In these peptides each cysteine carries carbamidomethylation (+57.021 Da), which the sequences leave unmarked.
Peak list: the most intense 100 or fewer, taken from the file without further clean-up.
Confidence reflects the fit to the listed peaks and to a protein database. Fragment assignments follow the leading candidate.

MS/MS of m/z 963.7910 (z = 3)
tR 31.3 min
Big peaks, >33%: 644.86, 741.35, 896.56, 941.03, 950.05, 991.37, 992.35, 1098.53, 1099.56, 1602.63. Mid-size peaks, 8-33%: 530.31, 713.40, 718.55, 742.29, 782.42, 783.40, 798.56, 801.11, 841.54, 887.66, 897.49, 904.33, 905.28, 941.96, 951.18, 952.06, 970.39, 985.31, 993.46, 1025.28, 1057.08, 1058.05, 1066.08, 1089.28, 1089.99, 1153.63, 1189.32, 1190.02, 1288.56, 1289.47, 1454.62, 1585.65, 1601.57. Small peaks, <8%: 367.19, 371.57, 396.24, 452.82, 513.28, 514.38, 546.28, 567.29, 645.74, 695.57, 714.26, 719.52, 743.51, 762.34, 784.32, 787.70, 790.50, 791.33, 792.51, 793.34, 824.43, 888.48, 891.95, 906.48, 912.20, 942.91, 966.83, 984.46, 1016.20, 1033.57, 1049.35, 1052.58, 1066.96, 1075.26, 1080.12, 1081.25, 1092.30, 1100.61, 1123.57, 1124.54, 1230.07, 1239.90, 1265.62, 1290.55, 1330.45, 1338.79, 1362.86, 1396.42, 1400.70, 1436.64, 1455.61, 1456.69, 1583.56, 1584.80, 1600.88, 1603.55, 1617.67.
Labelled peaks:
mz,ion
530.31,y4
741.35,y6
904.33,y7
991.37,y8
1288.56,y11
644.86,y11^2
790.50,y14^2
896.56,y16^2
1025.28,y18^2
1089.28,y19^2
1153.63,y20^2
1189.32,y21^2
1338.79,y24^2
513.28,b5
713.40,b7
970.39,b9
1098.53,b10
1454.62,b14
1601.57,b15
950.05,b18^2
1123.57,b21^2
396.24,b4-18
567.29,b6-17
824.43,b8-17
1436.64,b14-18
941.03,b18-18^2
1066.08,b20-18^2
714.26,b7 isotope
742.29,y6 isotope
905.28,y7 isotope
992.35,y8 isotope
1099.56,b10 isotope
1289.47,y11 isotope
1455.61,b14 isotope
Ranking:
- NVTVVAEQEQPDGSFPTVSYPNPEER: almost certain
Mods: none; Theoretical neutral mass: 2888.3464 Da; Precursor error: +1.6 ppm; Protein: Phosphoglucomutase (B2M23_05965, A0AAC9W2L6); Location: 252-277; Taxon: Eubacterium limosum; Observed mass: 2888.351 Da; Stretches of unproven order: N1-V2, T3-V5, P11-D12, G13-S14, P16-V18, P23-R26

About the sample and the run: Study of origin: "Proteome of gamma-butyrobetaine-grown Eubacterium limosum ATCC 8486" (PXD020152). Taxonomy: Eubacterium limosum. The sample: strain: ATCC 8486; genome: CP019962.1; material: cells; treatment: gamma-butyrobetaine as growth substrate; dose: 50 mM; medium: defined anaerobic low salt medium. The proteins underwent trypsin digestion. Spectra were acquired on Orbitrap Fusion. Fragment m/z values are accurate only to about 0.5.